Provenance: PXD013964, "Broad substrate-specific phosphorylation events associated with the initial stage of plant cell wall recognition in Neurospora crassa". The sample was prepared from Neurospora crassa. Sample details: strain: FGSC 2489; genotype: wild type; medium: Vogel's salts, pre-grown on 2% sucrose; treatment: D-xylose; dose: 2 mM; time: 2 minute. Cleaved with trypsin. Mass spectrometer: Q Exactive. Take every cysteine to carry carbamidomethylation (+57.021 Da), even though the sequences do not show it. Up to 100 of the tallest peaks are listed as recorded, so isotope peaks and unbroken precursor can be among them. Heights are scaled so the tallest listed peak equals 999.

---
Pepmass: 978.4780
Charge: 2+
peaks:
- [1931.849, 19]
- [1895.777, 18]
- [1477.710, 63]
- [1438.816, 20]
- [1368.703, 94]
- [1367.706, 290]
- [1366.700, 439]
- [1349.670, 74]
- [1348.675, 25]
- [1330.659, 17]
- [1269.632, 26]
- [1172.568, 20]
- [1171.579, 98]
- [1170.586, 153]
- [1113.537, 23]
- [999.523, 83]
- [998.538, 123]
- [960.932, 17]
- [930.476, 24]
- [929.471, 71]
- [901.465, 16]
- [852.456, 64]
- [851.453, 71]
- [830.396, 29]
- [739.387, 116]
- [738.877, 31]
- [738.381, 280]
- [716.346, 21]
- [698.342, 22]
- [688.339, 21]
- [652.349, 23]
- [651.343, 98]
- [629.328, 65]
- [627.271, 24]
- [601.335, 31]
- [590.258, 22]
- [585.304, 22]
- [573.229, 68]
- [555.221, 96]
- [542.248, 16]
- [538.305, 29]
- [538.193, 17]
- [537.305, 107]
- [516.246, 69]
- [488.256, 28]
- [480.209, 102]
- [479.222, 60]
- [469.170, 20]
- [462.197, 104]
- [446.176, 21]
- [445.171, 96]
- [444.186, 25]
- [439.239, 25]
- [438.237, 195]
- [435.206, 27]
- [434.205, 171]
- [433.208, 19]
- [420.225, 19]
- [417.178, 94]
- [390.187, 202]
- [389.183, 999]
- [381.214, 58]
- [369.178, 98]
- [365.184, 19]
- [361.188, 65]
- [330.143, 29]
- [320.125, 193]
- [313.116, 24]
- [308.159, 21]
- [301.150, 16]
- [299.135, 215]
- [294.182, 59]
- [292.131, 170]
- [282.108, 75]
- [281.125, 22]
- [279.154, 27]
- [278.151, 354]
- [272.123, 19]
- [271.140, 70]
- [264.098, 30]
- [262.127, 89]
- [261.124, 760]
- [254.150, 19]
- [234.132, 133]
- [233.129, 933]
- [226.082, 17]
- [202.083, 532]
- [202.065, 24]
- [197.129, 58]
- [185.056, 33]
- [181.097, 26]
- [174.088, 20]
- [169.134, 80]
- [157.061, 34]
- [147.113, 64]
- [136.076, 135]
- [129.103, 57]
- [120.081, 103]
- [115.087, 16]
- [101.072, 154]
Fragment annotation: {"101.072": "imm Q", "120.081": "imm F", "129.103": "y1-H2O", "136.076": "imm Y", "147.113": "y1", "174.088": "a2", "185.056": "b2-NH3", "202.083": "b2", "254.150": "internal-PVG", "271.140": "a3", "272.123": "internal-VGD", "281.125": "b3-H2O", "282.108": "b3-NH3", "292.131": "internal-GSF", "294.182": "y2", "299.135": "b3", "301.150": "internal-SNV", "320.125": "internal-GDF", "369.178": "internal-PVGD", "381.214": "y3", "389.183": "internal-PYQ", "390.187": "internal-PYQ iso1", "420.225": "y4-H2O", "433.208": "internal-GDFL", "434.205": "a4", "435.206": "a4 iso1", "438.237": "y4", "439.239": "y4 iso1", "444.186": "b4-H2O", "445.171": "b4-NH3", "446.176": "b4-NH3 iso1", "462.197": "b4", "516.246": "internal-PVGDF", "537.305": "y5", "538.305": "y5 iso1", "573.229": "b5-NH3", "585.304": "internal-PYQPV", "590.258": "b5", "629.328": "internal-PVGDFL", "651.343": "y6", "652.349": "y6 iso1", "738.381": "y7", "739.387": "y7 iso1", "851.453": "y8", "852.456": "y8 iso1", "998.538": "y9", "1170.586": "y11", "1348.675": "y13-H2O", "1349.670": "y13-NH3", "1366.700": "y13", "1367.706": "y13 iso1", "1368.703": "y13 iso2"}
Possible identities: {"SNPYQPVGDFLSNVGSFK": "firm"}
Formula: C89H130N22O28; Matched intensity: 62%; Bonds covered: 14 of 17; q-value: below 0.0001; From protein: homocitrate synthase (lys-5, V5IKX8); Location: 24-41; Residues the ladder does not order: S1-N2, P6-V7, G8-D9